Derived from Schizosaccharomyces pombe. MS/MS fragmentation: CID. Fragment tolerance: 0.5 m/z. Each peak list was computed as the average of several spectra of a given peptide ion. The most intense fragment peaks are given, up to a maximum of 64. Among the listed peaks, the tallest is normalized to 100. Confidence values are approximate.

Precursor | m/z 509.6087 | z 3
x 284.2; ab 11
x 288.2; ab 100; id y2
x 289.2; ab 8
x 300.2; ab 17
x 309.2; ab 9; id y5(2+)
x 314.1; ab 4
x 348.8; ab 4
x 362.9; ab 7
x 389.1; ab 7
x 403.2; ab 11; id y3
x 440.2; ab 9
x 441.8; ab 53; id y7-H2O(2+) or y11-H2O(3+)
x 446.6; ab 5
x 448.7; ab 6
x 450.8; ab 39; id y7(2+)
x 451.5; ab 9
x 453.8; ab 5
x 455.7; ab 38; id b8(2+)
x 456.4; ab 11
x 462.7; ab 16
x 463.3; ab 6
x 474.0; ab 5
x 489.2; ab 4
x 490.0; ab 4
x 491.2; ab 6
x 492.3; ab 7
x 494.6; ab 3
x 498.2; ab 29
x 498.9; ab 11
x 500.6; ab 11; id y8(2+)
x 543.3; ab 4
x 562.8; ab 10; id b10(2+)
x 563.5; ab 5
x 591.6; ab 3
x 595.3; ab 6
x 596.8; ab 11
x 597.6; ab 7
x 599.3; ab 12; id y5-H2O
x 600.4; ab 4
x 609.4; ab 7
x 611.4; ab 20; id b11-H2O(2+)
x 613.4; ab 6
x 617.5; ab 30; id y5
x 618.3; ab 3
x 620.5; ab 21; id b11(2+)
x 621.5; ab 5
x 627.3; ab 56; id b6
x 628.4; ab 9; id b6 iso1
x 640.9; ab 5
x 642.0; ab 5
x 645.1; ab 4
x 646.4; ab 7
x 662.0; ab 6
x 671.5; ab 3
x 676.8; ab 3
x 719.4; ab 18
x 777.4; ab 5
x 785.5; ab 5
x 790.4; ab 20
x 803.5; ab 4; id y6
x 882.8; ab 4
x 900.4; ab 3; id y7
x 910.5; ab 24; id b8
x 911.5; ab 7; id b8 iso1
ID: SVGHFVPWLTDIR
Posterior probability: 99%
Mods: none | Chemical formula: C72H107N19O18 | Explained intensity: 57% | Protein: Serine/threonine-protein kinase csk1 (csk1, P36615) | Protein positions: 3-15 | Organism: Schizosaccharomyces pombe | Order not fixed by the main ion series: S1-F5, L9-T10, I12-R13